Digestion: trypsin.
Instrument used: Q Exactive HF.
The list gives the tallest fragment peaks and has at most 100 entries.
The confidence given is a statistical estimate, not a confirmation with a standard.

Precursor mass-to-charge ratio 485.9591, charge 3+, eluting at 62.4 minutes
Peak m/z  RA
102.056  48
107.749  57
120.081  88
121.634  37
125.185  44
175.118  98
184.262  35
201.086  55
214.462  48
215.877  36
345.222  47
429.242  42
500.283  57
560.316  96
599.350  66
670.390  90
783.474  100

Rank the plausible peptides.
RTELVALINTLGR (confidence 99%)

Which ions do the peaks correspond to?
783.474 b7+ | 175.118 y1+ | 560.316 y5+ | 670.390 b6+ | 599.350 b5+ | 500.283 b4+ | 102.056 imm E | 345.222 y3+ | 429.242 y4-NH3+

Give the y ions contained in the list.
y1, y3 and y5.

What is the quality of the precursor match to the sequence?
The calculated value is m/z 485.9596, and the resulting error is -1.0 ppm.